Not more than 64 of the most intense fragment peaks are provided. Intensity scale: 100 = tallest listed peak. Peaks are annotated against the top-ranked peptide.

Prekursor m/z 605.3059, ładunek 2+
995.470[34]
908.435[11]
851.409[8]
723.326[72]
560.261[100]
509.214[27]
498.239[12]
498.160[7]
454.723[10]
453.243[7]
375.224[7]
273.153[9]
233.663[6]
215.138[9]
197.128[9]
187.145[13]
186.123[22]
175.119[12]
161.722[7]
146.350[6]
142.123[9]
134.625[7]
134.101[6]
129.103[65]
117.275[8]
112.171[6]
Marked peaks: y1 (175.119) | internal GK (186.123) | a2 (187.145) | b2-18 (197.128) | b2 (215.138) | internal SGK (273.153) | y7^2 (454.723) | y8^2 (498.239) | y4 (560.261) | y5 (723.326) | y6 (851.409) | y7 (908.435) | y8 (995.470)
Best match: LTSGKYPQC(+57.02)R [99%]
Modified residues: carbamidomethylation on C9
Monoisotopic mass: 1208.5972 Da
Precursor mass error: +0.0 ppm
Explained intensity: 66%
Cleavages seen: 6 of 9
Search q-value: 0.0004

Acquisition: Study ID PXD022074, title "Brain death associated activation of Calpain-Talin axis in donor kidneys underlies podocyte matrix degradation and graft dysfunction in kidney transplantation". The sample was taken from Homo sapiens. Experimental condition: run type: fraction series; material: kidney cortex biopsy, pooled; fraction: gel slice 21. Proteins were cut into peptides with trypsin. The instrument was Q Exactive HF.